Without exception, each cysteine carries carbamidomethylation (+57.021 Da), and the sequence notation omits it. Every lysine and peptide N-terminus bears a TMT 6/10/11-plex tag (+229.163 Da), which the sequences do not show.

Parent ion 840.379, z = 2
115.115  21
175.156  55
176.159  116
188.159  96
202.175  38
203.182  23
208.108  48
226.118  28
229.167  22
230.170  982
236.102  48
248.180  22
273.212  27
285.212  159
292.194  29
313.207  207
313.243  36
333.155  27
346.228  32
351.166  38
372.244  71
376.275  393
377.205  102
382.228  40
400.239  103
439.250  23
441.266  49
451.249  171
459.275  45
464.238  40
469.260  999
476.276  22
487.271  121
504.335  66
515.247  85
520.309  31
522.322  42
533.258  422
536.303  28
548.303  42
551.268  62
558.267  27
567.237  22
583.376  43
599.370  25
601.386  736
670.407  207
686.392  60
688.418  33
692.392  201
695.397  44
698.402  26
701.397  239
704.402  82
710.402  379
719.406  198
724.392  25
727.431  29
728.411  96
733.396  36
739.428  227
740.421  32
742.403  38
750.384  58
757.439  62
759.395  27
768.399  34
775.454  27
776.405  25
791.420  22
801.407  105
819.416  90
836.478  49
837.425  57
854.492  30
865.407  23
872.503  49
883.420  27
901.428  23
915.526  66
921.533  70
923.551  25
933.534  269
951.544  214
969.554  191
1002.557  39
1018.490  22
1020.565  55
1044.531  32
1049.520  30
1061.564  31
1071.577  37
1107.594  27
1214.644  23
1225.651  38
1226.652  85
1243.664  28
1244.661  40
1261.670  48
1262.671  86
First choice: M[Oxidation]SS[Phospho]PPSS[Phospho]PQK [80%]; else M[Oxidation]SS[Phospho]PPS[Phospho]SPQK [20%]
The doubt is over which residue is modified.
From protein: Fibronectin type-III domain-containing protein 3A (FNDC3A, Q9Y2H6) | Protein's organism: Homo sapiens | Measured neutral mass: 1678.743 Da
Peak labels (best match):
230.170 cleaved tag
376.275 y1
377.205 b1
400.239 b2-CH4SO
464.238 b2
476.276 y7-H3PO4 2+
504.335 y2
533.258 b3-H3PO4
567.237 b3-CH4SO
583.376 y3-H2O
601.386 y3
670.407 y4-H3PO4
757.439 y5-H3PO4
854.492 y6-H3PO4
951.544 y7-H3PO4
1049.520 y7

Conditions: Source species: Homo sapiens. Enzyme used for proteolysis: trypsin. For these measurements the instrument was Q Exactive.